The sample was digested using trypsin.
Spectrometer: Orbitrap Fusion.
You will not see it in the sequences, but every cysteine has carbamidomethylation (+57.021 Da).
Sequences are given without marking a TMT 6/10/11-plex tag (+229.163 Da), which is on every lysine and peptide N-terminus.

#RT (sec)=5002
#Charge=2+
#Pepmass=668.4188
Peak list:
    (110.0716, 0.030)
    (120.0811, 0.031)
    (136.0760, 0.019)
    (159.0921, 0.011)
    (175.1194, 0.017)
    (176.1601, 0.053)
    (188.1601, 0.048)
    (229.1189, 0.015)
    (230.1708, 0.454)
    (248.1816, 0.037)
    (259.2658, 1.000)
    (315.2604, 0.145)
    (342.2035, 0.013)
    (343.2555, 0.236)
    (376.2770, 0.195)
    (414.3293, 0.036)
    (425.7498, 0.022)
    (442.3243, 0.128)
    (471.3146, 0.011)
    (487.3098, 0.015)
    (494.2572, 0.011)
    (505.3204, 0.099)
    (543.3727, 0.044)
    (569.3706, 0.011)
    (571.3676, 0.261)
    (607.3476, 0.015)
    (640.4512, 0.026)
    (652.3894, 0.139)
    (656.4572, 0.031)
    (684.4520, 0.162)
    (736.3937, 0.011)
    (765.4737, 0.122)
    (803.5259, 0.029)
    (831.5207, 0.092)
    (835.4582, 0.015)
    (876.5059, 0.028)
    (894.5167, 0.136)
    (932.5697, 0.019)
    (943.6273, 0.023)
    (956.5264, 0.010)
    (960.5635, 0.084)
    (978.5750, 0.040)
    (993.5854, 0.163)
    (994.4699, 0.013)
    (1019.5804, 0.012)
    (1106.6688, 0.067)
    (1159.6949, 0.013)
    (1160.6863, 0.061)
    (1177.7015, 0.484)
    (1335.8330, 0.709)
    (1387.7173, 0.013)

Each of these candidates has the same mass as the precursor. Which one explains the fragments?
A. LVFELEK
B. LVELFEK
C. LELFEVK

Answer B: LVELFEK. In terms of matched b and y ions, the counts are 8 for A, 12 for B and 4 for C.

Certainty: very high, 99%
Assigned peaks: 376.28: y1; 505.32: y2; 652.39: y3; 765.47: y4; 894.52: y5; 993.59: y6; 343.26: b1; 442.32: b2; 571.37: b3; 684.45: b4; 831.52: b5; 960.56: b6; 487.31: y2-18; 876.51: y5-18; 315.26: a1; 414.33: a2; 543.37: a3; 656.46: a4; 803.53: a5; 932.57: a6; 1335.83: parent; 342.20: internal VEL; 120.08: imm. F; 230.17: tag ion